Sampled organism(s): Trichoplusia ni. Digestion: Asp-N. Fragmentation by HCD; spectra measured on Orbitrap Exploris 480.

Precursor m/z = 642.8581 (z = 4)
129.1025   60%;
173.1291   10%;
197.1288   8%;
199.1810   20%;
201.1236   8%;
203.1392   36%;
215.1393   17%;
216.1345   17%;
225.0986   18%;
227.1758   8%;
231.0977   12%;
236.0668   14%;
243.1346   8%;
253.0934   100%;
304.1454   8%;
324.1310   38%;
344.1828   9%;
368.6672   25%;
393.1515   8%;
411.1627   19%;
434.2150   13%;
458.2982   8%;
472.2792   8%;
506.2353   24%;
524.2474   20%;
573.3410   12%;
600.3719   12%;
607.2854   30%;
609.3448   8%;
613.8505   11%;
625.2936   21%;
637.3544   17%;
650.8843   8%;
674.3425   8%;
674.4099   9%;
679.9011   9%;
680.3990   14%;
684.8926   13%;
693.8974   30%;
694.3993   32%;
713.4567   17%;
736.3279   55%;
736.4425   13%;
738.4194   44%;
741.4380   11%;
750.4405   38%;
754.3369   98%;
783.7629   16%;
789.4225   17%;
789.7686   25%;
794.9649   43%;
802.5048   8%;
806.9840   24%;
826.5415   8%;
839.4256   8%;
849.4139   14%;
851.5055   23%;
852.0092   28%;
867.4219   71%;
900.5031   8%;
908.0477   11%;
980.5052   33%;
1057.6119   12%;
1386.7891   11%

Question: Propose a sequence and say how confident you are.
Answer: DHASLTELLLSKDTELKKTLELA 99%

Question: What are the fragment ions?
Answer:
* 173.1291 = int SL-CO
* 197.1288 = int LT-H2O
* 199.1810 = int LL-CO
* 201.1236 = int SL
* 203.1392 = y2
* 215.1393 = int LT
* 216.1345 = int SK
* 225.0986 = a2
* 227.1758 = int LL
* 231.0977 = int TE
* 243.1346 = int EL
* 253.0934 = b2
* 304.1454 = b6-H2O++
* 324.1310 = b3
* 344.1828 = int LTE
* 368.6672 = b7-H2O++
* 393.1515 = b4-H2O
* 411.1627 = b4
* 434.2150 = b8++
* 458.2982 = y8++
* 472.2792 = int TELK
* 506.2353 = b5-H2O
* 524.2474 = b5
* 573.3410 = y10++
* 607.2854 = b6-H2O
* 625.2936 = b6
* 674.4099 = y6
* 736.3279 = b7-H2O
* 738.4194 = y13++
* 754.3369 = b7
* 794.9649 = y14++
* 802.5048 = y7
* 839.4256 = a8
* 849.4139 = b8-H2O
* 851.5055 = y15++
* 852.0092 = y15++ 13C
* 867.4219 = b8
* 908.0477 = y16++
* 980.5052 = b9

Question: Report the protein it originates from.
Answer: Mediator of RNA polymerase II transcription subunit 4 (LOC113496803, A0A7E5VUE4), residues 41 to 63.

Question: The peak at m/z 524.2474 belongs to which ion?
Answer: m/z 524.2474 is due to b5, that is, the first 5 residues (DHASL), charge 1+.